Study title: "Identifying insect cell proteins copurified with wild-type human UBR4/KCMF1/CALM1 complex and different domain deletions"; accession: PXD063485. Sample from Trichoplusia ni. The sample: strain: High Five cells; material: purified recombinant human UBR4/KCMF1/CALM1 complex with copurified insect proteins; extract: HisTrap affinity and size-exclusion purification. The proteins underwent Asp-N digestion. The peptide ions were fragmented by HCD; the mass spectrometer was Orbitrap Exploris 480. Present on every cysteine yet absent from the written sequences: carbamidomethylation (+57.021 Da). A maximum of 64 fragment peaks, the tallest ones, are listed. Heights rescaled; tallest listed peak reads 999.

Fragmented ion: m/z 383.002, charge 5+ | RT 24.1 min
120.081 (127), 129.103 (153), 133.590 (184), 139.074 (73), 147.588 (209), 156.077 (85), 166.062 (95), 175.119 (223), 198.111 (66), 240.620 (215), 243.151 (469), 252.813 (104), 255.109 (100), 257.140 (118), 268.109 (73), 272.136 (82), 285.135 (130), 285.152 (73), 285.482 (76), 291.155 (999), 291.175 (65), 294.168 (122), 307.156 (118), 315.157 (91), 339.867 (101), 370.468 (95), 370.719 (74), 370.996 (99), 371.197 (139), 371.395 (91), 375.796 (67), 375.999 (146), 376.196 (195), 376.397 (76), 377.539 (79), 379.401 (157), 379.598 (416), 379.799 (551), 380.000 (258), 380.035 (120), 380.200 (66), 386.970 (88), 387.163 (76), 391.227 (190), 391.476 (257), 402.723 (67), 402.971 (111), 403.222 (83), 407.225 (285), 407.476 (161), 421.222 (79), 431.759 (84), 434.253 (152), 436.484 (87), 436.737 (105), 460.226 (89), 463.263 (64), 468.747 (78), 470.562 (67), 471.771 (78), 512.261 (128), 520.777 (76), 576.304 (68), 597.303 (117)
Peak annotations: {"y7+++": 291.16, "parent-NH3^5 isotope": 379.80, "y4++": 243.15, "parent-NH3^5": 379.60, "parent-NH3^5 2nd isotope": 380.00, "y1": 175.12, "parent-H2O^5": 379.40, "b8-NH3++": 512.26, "Imm-F": 120.08, "b5++": 307.16, "b6+++": 257.14, "y6+++": 252.81, "b2-NH3": 255.11, "b2": 272.14, "internal RDD": 387.16, "b8++": 520.78, "parent-NH3^5 3rd isotope": 380.20, "b7++": 463.26}
Possible identities:
1. DRFPPRRDDRDGPRR | 0.99
Share of listed intensity explained: 44% | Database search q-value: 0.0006 | Protein: Eukaryotic translation initiation factor 3 subunit A (LOC113502878, A0A7E5WI27) | Position in protein: 1109-1123 | Taxon: Trichoplusia ni | Observed mass: 1909.974 Da